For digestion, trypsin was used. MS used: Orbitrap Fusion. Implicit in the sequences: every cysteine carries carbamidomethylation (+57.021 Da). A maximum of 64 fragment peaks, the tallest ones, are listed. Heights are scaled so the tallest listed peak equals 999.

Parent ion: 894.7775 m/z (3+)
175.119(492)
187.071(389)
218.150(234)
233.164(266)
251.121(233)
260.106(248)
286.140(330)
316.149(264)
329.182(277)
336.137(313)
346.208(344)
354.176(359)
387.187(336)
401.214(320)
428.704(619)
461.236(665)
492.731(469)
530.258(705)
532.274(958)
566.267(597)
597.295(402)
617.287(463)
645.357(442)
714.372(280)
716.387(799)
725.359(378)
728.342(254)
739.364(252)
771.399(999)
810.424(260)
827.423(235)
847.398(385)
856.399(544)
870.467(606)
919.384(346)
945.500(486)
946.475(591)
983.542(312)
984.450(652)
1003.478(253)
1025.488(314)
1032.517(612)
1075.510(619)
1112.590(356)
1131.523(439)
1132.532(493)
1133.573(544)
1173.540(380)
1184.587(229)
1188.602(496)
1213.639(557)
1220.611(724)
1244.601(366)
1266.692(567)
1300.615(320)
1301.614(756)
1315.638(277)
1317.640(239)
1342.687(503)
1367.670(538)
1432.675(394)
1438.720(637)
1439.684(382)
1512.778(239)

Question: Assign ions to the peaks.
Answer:
218.150  y2 +AK
346.208  y3 +Q
461.236  y4 +D
532.274  y5 +A
645.357  y6 +L
716.387  y7 +A
945.500  y9 +TQ
1032.517  y10 +S
1133.573  y11 +T
1220.611  y12 +S
1367.670  y13 +F
1438.720  y14 +A
725.359  b8
856.399  b9 +M
428.704  b9 2+
984.450  b10 +Q
492.731  b10 2+
1131.523  b11 +F
566.267  b11 2+
1244.601  b12 +I
1315.638  b13 +A
329.182  y3-NH3
827.423  y8-NH3
354.176  b8-H2O 2+
187.071  internal-DA
260.106  internal-MQ
597.295  internal-PNKDAA
1132.532  b11 isotope

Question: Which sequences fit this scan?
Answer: GAPNKDAAMQFIAFSTSTQALADQAK [0.99]

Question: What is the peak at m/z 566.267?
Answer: The peak at m/z 566.267 comes from b11 2+, that is, the first 11 residues (GAPNKDAAMQF), charge 2+.

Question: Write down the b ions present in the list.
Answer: b8, b9, b10, b11, b12 and b13.